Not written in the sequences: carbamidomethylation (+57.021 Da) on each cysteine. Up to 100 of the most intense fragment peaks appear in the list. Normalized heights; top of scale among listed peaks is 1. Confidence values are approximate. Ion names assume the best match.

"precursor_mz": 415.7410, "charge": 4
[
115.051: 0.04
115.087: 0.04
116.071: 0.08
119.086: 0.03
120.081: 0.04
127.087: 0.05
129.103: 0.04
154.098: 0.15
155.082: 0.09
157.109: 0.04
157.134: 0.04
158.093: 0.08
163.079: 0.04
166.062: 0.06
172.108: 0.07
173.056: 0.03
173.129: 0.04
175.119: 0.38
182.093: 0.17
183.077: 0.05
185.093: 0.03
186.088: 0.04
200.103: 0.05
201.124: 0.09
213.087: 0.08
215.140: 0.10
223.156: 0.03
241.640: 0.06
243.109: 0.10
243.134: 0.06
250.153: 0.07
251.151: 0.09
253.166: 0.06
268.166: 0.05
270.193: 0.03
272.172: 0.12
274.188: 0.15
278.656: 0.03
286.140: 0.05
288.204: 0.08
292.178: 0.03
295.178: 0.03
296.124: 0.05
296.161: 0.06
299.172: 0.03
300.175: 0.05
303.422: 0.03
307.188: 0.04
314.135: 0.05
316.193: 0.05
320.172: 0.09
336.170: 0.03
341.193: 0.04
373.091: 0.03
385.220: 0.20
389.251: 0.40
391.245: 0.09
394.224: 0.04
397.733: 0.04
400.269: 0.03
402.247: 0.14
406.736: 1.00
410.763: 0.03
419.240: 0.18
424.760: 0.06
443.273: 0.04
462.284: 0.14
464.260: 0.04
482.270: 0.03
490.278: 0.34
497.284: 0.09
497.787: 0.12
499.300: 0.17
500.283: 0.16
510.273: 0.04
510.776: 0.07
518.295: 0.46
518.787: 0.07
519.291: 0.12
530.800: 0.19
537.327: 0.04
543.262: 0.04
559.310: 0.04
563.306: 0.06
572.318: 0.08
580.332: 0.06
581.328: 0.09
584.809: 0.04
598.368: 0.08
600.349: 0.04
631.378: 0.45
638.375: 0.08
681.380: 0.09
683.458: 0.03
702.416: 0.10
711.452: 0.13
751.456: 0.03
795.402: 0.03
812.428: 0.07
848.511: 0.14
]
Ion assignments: 175.119: y(1) | 274.188: y(2) | 402.247: y(3) | 600.349: y(5) | 812.428: y(7) | 270.193: b(2) | 499.300: b(4) | 250.153: b(4)^2 | 598.368: b(5) | 711.452: b(6) | 848.511: b(7) | 424.760: b(7)^2 | 530.800: b(9)^2 | 581.328: b(10)^2 | 157.109: y(1)-18 | 158.093: y(1)-17 | 385.220: y(3)-17 | 795.402: y(7)-17 | 253.166: b(2)-17 | 127.087: b(2)-17^2 | 482.270: b(4)-17 | 241.640: b(4)-17^2 | 572.318: b(10)-18^2 | 683.458: a(6) | 296.124: internal-PDT-18 | 314.135: internal-PDT
Candidate: IRQTVIHPDTPQVR
Assignment confidence: 0.99
Calculated monoisotopic mass: 1658.9216 Da; Precursor mass error: +8.0 ppm; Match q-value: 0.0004; Source protein: 50S ribosomal protein L30 (rpmD, A0A0S4KWD4); Location: 44-57; Organism: Candidatus Nitrospira; Order not shown by the fragments: I1-R2, Q3-T4, P8-D9

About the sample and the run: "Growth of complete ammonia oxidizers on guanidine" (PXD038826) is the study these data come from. Sampled organism(s): Candidatus Nitrospira inopinata. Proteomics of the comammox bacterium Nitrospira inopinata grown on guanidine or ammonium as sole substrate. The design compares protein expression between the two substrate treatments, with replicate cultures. The proteins underwent trypsin digestion. MS2 spectra: HCD, acquired on Q Exactive HF.